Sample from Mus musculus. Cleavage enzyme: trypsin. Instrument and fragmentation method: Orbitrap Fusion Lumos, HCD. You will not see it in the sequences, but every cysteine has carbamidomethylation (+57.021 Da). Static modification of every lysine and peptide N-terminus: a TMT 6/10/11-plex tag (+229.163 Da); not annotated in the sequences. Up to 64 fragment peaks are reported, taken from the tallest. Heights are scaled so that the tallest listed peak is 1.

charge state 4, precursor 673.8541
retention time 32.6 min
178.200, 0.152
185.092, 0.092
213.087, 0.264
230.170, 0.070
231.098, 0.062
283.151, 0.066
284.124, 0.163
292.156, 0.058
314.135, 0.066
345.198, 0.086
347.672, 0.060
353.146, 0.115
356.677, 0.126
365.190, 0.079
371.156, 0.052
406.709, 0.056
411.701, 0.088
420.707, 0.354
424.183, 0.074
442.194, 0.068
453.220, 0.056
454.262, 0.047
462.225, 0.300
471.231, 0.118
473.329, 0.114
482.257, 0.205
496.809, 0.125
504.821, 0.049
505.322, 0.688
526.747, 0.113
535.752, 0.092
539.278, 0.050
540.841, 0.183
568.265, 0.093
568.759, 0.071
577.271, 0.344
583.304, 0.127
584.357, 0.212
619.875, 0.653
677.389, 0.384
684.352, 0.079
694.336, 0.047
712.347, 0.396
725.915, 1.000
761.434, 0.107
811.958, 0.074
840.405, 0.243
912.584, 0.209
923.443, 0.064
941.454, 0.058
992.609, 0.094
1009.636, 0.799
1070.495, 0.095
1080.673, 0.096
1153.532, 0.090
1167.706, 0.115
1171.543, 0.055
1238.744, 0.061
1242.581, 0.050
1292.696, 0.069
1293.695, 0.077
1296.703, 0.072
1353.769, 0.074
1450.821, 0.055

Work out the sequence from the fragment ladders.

Neutral precursor mass: 2691.387 Da, from m/z 673.8541 at charge 4+.

y series | from C-terminus | start H2O + H+ (19.018):
y2 473.329: +454.311 = maybe K(+229.16) + P; order not shown
y ion 912.584: +439.255 = an unresolved gap
y ion 1009.636: +97.052 = P
y ion 1080.673: +71.037 = A
y ion 1167.706: +87.033 = S
y ion 1238.744: +71.038 = A
y ion 1353.769: +115.025 = D
y ion 1450.821: +97.052 = P
Delta mass, final y ion to intact peptide (MH+): 1241.57 = an unresolved gap

Beginning at a proton (1.007), read the b ions from the N-terminus:
b1 345.198: +344.191 = D with the terminal +229.16
b2 482.257: +137.059 = H
b3 583.304: +101.047 = T
b4 712.347: +129.043 = E
b5 840.405: +128.058 = Q
b6 941.454: +101.049 = T
b7 1070.495: +129.041 = E
b8 1171.543: +101.048 = T
b9 1242.581: +71.038 = A

Partial sequence: DHTEQTETAPDASAP(439.255 Da)(454.311 Da).

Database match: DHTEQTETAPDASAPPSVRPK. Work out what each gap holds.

PSVR accounts for the 439.255 gap (calc. 439.254).
PK(tmt) accounts for the 454.311 gap (calc. 454.311).
Peptide mass: 2691.387 Da (calculated).

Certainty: very strong
What each peak is: 185.092: PS internal; 213.087: PD internal; 230.170: tag ion; 231.098: TE internal; 283.151: b3-H2O^2+; 284.124: APD internal; 292.156: b3^2+; 345.198: b1; 347.672: b4-H2O^2+; 356.677: b4^2+; 371.156: PDAS internal; 411.701: b5-H2O^2+; 420.707: b5^2+; 442.194: PDASA internal; 454.262: a2; 462.225: b6-H2O^2+; 471.231: b6^2+; 473.329: y2; 482.257: b2; 496.809: y7-NH3^2+; 505.322: y7^2+; 526.747: b7-H2O^2+; 535.752: b7^2+; 540.841: y8^2+; 577.271: b8-H2O^2+; 583.304: b3; 584.357: y9^2+; 619.875: y10^2+; 677.389: y11^2+; 684.352: a4; 694.336: b4-H2O; 712.347: b4; 725.915: y12^2+; 761.434: y13^2+; 811.958: y14^2+; 840.405: b5; 912.584: y6; 923.443: b6-H2O; 941.454: b6; 992.609: y7-NH3; 1009.636: y7; 1070.495: b7; 1080.673: y8; 1153.532: b8-H2O; 1167.706: y9; 1171.543: b8; 1238.744: y10; 1242.581: b9; 1353.769: y11; 1450.821: y12